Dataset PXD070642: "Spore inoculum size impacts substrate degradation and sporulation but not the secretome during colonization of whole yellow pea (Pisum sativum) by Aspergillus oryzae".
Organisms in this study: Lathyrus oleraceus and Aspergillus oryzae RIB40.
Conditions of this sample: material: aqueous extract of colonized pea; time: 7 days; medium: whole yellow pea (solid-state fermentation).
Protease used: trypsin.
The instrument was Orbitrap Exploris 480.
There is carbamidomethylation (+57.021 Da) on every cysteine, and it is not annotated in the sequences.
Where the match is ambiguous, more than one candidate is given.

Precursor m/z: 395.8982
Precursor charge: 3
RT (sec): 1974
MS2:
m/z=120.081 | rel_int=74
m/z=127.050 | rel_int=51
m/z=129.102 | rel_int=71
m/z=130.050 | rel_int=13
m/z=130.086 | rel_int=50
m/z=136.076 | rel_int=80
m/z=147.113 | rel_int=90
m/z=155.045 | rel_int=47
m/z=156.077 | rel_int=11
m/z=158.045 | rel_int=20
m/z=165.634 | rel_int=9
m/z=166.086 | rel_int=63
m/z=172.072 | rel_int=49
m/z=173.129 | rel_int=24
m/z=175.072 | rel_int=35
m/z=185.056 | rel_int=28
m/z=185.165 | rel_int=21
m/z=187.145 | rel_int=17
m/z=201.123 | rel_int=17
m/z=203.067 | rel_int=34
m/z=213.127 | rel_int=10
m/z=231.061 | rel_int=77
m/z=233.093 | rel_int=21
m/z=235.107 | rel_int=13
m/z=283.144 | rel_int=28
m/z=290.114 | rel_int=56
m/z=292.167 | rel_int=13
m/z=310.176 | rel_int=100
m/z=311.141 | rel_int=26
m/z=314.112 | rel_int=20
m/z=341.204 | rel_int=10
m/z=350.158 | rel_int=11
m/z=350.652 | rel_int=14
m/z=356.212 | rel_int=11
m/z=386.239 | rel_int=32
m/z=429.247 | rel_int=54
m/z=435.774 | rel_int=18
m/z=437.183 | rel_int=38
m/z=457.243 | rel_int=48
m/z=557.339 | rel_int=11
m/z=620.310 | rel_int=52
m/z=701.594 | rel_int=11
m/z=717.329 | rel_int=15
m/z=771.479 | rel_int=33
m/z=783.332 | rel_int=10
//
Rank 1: DSLVTLKPGQK
Assignment confidence: confident, 99%
Error: -3.1 ppm
Share of listed intensity explained: 30%
Backbone bonds with an ion: 6 of 10
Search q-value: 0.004
Source protein: DNA, SC003 (AO090003000346, Q2ULM8)
Location: 216-226
Species: Aspergillus oryzae
Residues whose order the peaks leave open: D1-S2, T5-L6, P8-Q10
Ion assignments:
129.10  y1-H2O+
130.09  y1-NH3+
147.11  y1+
175.07  a2+
185.06  b2-H2O+
203.07  b2+
386.24  y7++
429.25  y4+
435.77  y8++
557.34  y5+
771.48  y7+